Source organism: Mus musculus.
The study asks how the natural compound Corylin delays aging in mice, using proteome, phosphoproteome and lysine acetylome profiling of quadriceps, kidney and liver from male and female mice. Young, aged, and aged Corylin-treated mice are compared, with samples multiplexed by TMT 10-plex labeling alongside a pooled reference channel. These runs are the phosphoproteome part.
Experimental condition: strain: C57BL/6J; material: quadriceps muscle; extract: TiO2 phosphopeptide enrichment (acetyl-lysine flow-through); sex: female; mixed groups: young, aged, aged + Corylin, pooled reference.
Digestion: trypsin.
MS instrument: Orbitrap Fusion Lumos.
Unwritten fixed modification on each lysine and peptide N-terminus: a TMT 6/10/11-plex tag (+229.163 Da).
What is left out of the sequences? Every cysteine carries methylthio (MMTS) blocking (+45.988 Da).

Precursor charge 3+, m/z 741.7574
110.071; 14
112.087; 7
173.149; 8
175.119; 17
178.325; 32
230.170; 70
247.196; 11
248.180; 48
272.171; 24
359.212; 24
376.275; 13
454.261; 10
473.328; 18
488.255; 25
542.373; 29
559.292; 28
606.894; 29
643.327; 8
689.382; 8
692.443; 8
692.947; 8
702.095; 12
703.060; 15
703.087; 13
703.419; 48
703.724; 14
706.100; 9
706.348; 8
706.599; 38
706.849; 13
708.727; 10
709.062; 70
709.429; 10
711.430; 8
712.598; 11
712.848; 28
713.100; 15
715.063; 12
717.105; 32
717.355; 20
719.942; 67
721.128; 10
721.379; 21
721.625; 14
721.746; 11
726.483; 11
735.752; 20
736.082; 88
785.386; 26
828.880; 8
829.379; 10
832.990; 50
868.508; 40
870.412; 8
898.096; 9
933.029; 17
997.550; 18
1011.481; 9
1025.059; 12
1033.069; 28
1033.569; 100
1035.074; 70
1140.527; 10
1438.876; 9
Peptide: EEAPEPEEKPRPK, 99%
PTMs: only the fixed ones
Formula: C90[13C]12H166N21[15N]3O30
Calculated mass: 2222.2515 Da
Explained intensity: 40%
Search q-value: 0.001
Observed mass: 2222.250 Da
Order not shown by the fragments: P4-E5, P6-E7, P10-R11
Assigned peaks:
ion	m/z
imm R-NH3	112.087
whole tag	230.170
b1	359.212
y1	376.275
y2	473.328
b2	488.255
y5++	542.373
b3	559.292
y6++	606.894
y8-NH3++	711.430
y8++	719.942
y4	726.483
parent-H2O+++	735.752
parent-NH3+++	736.082
b5	785.386
y10++	832.990
y11++	868.508
y12++	933.029
b7	1011.481
b8	1140.527
y8	1438.876